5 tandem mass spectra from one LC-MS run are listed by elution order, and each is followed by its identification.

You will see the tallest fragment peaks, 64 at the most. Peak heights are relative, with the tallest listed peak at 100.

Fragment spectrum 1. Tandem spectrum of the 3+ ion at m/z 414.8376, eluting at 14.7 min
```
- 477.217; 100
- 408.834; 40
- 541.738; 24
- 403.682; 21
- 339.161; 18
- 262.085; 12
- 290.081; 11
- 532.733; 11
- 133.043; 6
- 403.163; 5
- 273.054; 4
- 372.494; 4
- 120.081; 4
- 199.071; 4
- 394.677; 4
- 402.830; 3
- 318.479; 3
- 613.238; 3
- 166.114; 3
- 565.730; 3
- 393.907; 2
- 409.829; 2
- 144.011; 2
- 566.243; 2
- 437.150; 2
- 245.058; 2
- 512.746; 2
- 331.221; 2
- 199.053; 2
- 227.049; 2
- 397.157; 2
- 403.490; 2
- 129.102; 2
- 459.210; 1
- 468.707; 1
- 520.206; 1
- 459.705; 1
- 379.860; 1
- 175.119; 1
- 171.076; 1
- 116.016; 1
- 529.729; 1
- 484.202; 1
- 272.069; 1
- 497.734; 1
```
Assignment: C[+57.0215]EFEGC[+57.0215]ERR
ID confidence: firm, 99%
Molecular formula: C48H75N17O18S2 | Intensity explained: 82% | Order not shown by the fragments: G5-E7
Ion assignments:
```
- 477.217; 100 (y7^2+)
- 408.834; 40 (parent-H2O^3+)
- 541.738; 24 (y8^2+)
- 403.682; 21 (y6^2+)
- 339.161; 18 (y5^2+)
- 262.085; 12 (a2)
- 290.081; 11 (b2)
- 532.733; 11 (y8-H2O^2+)
- 133.043; 6 (a1)
- 403.163; 5 (?)
- 273.054; 4 (?)
- 372.494; 4 (?)
- 120.081; 4 (imm. F)
- 199.071; 4 (?)
- 394.677; 4 (y6-H2O^2+)
- 402.830; 3 (?)
- 318.479; 3 (y7^3+)
- 613.238; 3 (?)
- 166.114; 3 (y2^2+)
- 565.730; 3 (?)
- 393.907; 2 (?)
- 409.829; 2 (?)
- 144.011; 2 (?)
- 566.243; 2 (?)
- 437.150; 2 (b3)
- 245.058; 2 (?)
- 512.746; 2 (?)
- 331.221; 2 (y2)
- 199.053; 2 (?)
- 227.049; 2 (?)
- 397.157; 2 (?)
- 403.490; 2 (?)
- 129.102; 2 (?)
- 459.210; 1 (?)
- 468.707; 1 (y7-NH3^2+)
- 520.206; 1 (?)
- 459.705; 1 (?)
- 379.860; 1 (?)
- 175.119; 1 (y1)
- 171.076; 1 (?)
- 116.016; 1 (?)
- 529.729; 1 (?)
- 484.202; 1 (?)
- 272.069; 1 (b2-H2O)
- 497.734; 1 (?)
```

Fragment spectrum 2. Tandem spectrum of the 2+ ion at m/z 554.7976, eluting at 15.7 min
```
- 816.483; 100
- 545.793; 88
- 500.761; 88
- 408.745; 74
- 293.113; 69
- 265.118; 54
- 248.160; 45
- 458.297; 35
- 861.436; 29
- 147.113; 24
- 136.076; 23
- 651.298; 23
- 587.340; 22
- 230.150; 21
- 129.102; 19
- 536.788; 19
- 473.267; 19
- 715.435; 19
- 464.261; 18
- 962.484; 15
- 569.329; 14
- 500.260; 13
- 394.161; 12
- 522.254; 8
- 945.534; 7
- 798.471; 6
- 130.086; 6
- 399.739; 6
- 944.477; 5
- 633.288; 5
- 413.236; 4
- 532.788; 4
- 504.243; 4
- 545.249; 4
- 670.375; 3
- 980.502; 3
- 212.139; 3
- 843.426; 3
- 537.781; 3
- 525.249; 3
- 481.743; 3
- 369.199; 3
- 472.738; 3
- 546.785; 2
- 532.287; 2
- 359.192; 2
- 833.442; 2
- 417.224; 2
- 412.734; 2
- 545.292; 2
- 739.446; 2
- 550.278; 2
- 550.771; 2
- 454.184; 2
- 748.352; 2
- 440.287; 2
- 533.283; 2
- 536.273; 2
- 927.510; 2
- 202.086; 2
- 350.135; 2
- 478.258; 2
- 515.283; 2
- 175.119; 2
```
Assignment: YETKEPITK
ID confidence: firm, 99%
Molecular formula: C50H81N11O17 | Intensity explained: 81% | Order not shown by the fragments: none
Ion assignments:
```
- 816.483; 100 (y7)
- 545.793; 88 (parent-H2O^2+)
- 500.761; 88 (?)
- 408.745; 74 (y7^2+)
- 293.113; 69 (b2)
- 265.118; 54 (a2)
- 248.160; 45 (y2)
- 458.297; 35 (y4)
- 861.436; 29 (b7)
- 147.113; 24 (y1)
- 136.076; 23 (imm. Y)
- 651.298; 23 (b5)
- 587.340; 22 (y5)
- 230.150; 21 (y2-H2O)
- 129.102; 19 (y1-H2O)
- 536.788; 19 (?)
- 473.267; 19 (y8^2+)
- 715.435; 19 (y6)
- 464.261; 18 (y8-H2O^2+)
- 962.484; 15 (b8)
- 569.329; 14 (y5-H2O)
- 500.260; 13 (?)
- 394.161; 12 (b3)
- 522.254; 8 (b4)
- 945.534; 7 (y8)
- 798.471; 6 (y7-H2O)
- 130.086; 6 (y1-NH3)
- 399.739; 6 (y7-H2O^2+)
- 944.477; 5 (b8-H2O)
- 633.288; 5 (b5-H2O)
- 413.236; 4 (?)
- 532.788; 4 (?)
- 504.243; 4 (b4-H2O)
- 545.249; 4 (?)
- 670.375; 3 (?)
- 980.502; 3 (?)
- 212.139; 3 (?)
- 843.426; 3 (b7-H2O)
- 537.781; 3 (?)
- 525.249; 3 (?)
- 481.743; 3 (b8^2+)
- 369.199; 3 (?)
- 472.738; 3 (b8-H2O^2+)
- 546.785; 2 (?)
- 532.287; 2 (?)
- 359.192; 2 (internal-ETK)
- 833.442; 2 (a7)
- 417.224; 2 (?)
- 412.734; 2 (?)
- 545.292; 2 (?)
- 739.446; 2 (?)
- 550.278; 2 (?)
- 550.771; 2 (?)
- 454.184; 2 (?)
- 748.352; 2 (b6)
- 440.287; 2 (y4-H2O)
- 533.283; 2 (?)
- 536.273; 2 (?)
- 927.510; 2 (y8-H2O)
- 202.086; 2 (?)
- 350.135; 2 (?)
- 478.258; 2 (?)
- 515.283; 2 (?)
- 175.119; 2 (?)
```

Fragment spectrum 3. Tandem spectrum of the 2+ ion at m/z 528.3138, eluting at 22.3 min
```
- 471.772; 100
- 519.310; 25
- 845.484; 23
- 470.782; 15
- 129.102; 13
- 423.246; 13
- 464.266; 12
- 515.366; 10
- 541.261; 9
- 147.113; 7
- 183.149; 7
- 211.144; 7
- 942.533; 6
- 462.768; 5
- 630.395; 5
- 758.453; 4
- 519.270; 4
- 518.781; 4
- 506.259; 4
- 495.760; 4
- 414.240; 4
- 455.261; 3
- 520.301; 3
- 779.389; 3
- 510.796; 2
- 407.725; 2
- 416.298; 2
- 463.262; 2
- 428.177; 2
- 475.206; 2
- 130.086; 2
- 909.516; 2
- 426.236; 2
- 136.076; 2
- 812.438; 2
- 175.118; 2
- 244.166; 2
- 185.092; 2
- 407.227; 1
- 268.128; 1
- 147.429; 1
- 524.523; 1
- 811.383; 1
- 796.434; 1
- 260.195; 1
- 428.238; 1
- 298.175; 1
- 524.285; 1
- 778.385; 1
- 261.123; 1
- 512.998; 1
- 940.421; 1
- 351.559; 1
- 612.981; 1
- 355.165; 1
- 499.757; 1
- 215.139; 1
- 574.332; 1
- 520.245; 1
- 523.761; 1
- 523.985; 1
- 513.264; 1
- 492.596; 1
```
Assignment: LPSQDVRLK
ID confidence: firm, 99%
Molecular formula: C46H82N14O14 | Intensity explained: 75% | Order not shown by the fragments: none
Ion assignments:
```
- 471.772; 100 (y8^2+)
- 519.310; 25 (parent-H2O^2+)
- 845.484; 23 (y7)
- 470.782; 15 (?)
- 129.102; 13 (y1-H2O)
- 423.246; 13 (y7^2+)
- 464.266; 12 (?)
- 515.366; 10 (y4)
- 541.261; 9 (b5)
- 147.113; 7 (y1)
- 183.149; 7 (a2)
- 211.144; 7 (b2)
- 942.533; 6 (y8)
- 462.768; 5 (y8-H2O^2+)
- 630.395; 5 (y5)
- 758.453; 4 (y6)
- 519.270; 4 (?)
- 518.781; 4 (?)
- 506.259; 4 (?)
- 495.760; 4 (?)
- 414.240; 4 (y7-H2O^2+)
- 455.261; 3 (b8^2+)
- 520.301; 3 (?)
- 779.389; 3 (?)
- 510.796; 2 (?)
- 407.725; 2 (?)
- 416.298; 2 (y3)
- 463.262; 2 (y8-NH3^2+)
- 428.177; 2 (internal-PSQD)
- 475.206; 2 (?)
- 130.086; 2 (y1-NH3)
- 909.516; 2 (b8)
- 426.236; 2 (b4)
- 136.076; 2 (?)
- 812.438; 2 (?)
- 175.118; 2 (?)
- 244.166; 2 (?)
- 185.092; 2 (internal-PS)
- 407.227; 1 (?)
- 268.128; 1 (?)
- 147.429; 1 (?)
- 524.523; 1 (?)
- 811.383; 1 (?)
- 796.434; 1 (b7)
- 260.195; 1 (y2)
- 428.238; 1 (?)
- 298.175; 1 (b3)
- 524.285; 1 (?)
- 778.385; 1 (?)
- 261.123; 1 (?)
- 512.998; 1 (?)
- 940.421; 1 (?)
- 351.559; 1 (?)
- 612.981; 1 (?)
- 355.165; 1 (?)
- 499.757; 1 (?)
- 215.139; 1 (?)
- 574.332; 1 (?)
- 520.245; 1 (?)
- 523.761; 1 (?)
- 523.985; 1 (?)
- 513.264; 1 (a5)
- 492.596; 1 (?)
```

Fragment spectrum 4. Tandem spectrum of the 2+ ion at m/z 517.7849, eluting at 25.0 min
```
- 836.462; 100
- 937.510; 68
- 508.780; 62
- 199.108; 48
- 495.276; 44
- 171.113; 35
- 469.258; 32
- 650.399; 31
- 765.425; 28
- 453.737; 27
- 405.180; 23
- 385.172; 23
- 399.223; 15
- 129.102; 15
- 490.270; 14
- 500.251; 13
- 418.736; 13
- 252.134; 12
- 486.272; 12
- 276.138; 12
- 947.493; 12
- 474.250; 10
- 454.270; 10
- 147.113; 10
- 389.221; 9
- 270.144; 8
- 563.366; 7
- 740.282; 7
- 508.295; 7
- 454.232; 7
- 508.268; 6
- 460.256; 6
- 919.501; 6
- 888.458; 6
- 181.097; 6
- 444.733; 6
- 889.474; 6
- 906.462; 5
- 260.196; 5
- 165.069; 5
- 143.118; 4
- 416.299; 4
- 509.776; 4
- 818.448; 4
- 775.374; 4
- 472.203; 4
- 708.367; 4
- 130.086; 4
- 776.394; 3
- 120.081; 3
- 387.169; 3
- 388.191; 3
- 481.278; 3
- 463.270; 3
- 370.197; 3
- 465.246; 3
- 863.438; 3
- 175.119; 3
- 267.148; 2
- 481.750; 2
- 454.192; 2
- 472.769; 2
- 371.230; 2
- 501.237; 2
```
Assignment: PTADSFRLK
ID confidence: firm, 99%
Molecular formula: C46H75N13O14 | Intensity explained: 66% | Order not shown by the fragments: none
Ion assignments:
```
- 836.462; 100 (y7)
- 937.510; 68 (y8)
- 508.780; 62 (parent-H2O^2+)
- 199.108; 48 (b2)
- 495.276; 44 (?)
- 171.113; 35 (a2)
- 469.258; 32 (y8^2+)
- 650.399; 31 (y5)
- 765.425; 28 (y6)
- 453.737; 27 (?)
- 405.180; 23 (?)
- 385.172; 23 (b4)
- 399.223; 15 (?)
- 129.102; 15 (y1-H2O)
- 490.270; 14 (?)
- 500.251; 13 (?)
- 418.736; 13 (y7^2+)
- 252.134; 12 (b3-H2O)
- 486.272; 12 (?)
- 276.138; 12 (?)
- 947.493; 12 (?)
- 474.250; 10 (?)
- 454.270; 10 (?)
- 147.113; 10 (y1)
- 389.221; 9 (?)
- 270.144; 8 (b3)
- 563.366; 7 (y4)
- 740.282; 7 (?)
- 508.295; 7 (?)
- 454.232; 7 (?)
- 508.268; 6 (?)
- 460.256; 6 (y8-H2O^2+)
- 919.501; 6 (y8-H2O)
- 888.458; 6 (b8)
- 181.097; 6 (b2-H2O)
- 444.733; 6 (b8^2+)
- 889.474; 6 (?)
- 906.462; 5 (?)
- 260.196; 5 (y2)
- 165.069; 5 (?)
- 143.118; 4 (?)
- 416.299; 4 (y3)
- 509.776; 4 (?)
- 818.448; 4 (y7-H2O)
- 775.374; 4 (b7)
- 472.203; 4 (b5)
- 708.367; 4 (?)
- 130.086; 4 (y1-NH3)
- 776.394; 3 (?)
- 120.081; 3 (imm. F)
- 387.169; 3 (?)
- 388.191; 3 (b7^2+)
- 481.278; 3 (?)
- 463.270; 3 (?)
- 370.197; 3 (?)
- 465.246; 3 (?)
- 863.438; 3 (?)
- 175.119; 3 (?)
- 267.148; 2 (?)
- 481.750; 2 (?)
- 454.192; 2 (b5-H2O)
- 472.769; 2 (?)
- 371.230; 2 (?)
- 501.237; 2 (?)
```

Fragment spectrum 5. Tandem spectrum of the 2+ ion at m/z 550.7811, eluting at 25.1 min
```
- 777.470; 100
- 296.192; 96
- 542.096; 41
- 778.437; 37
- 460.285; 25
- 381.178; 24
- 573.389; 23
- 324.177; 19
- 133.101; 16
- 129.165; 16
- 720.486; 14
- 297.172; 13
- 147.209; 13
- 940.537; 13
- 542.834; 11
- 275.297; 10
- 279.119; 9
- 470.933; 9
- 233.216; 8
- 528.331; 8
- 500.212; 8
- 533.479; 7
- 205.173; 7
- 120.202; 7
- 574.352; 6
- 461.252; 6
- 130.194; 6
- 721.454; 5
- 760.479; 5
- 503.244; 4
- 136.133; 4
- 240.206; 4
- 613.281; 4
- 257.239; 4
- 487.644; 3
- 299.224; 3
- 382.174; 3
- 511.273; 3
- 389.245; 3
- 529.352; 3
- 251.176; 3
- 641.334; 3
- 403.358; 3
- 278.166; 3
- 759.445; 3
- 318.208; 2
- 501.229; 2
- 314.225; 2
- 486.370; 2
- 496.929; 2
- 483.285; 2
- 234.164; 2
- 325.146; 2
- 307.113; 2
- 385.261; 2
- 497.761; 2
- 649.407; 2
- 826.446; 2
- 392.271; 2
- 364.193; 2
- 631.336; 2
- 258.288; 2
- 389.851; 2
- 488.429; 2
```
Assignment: C[+57.0215]YGFLGQKK
ID confidence: good, 90%
Molecular formula: C50H77N13O13S | Intensity explained: 21% | Order not shown by the fragments: G3-L5, G6-K9
Ion assignments:
```
- 777.470; 100 (y7)
- 296.192; 96 (?)
- 542.096; 41 (?)
- 778.437; 37 (?)
- 460.285; 25 (y4)
- 381.178; 24 (?)
- 573.389; 23 (?)
- 324.177; 19 (?)
- 133.101; 16 (?)
- 129.165; 16 (?)
- 720.486; 14 (?)
- 297.172; 13 (?)
- 147.209; 13 (?)
- 940.537; 13 (y8)
- 542.834; 11 (?)
- 275.297; 10 (?)
- 279.119; 9 (?)
- 470.933; 9 (?)
- 233.216; 8 (?)
- 528.331; 8 (?)
- 500.212; 8 (?)
- 533.479; 7 (?)
- 205.173; 7 (?)
- 120.202; 7 (?)
- 574.352; 6 (?)
- 461.252; 6 (?)
- 130.194; 6 (?)
- 721.454; 5 (?)
- 760.479; 5 (?)
- 503.244; 4 (?)
- 136.133; 4 (?)
- 240.206; 4 (?)
- 613.281; 4 (?)
- 257.239; 4 (?)
- 487.644; 3 (?)
- 299.224; 3 (?)
- 382.174; 3 (?)
- 511.273; 3 (?)
- 389.245; 3 (?)
- 529.352; 3 (?)
- 251.176; 3 (?)
- 641.334; 3 (?)
- 403.358; 3 (?)
- 278.166; 3 (?)
- 759.445; 3 (?)
- 318.208; 2 (?)
- 501.229; 2 (?)
- 314.225; 2 (?)
- 486.370; 2 (?)
- 496.929; 2 (?)
- 483.285; 2 (?)
- 234.164; 2 (?)
- 325.146; 2 (?)
- 307.113; 2 (?)
- 385.261; 2 (?)
- 497.761; 2 (?)
- 649.407; 2 (?)
- 826.446; 2 (?)
- 392.271; 2 (?)
- 364.193; 2 (?)
- 631.336; 2 (?)
- 258.288; 2 (?)
- 389.851; 2 (?)
- 488.429; 2 (?)
```

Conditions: Sample details: run type: standard. Spectra were acquired by HCD fragmentation. The peptides are synthetic standards.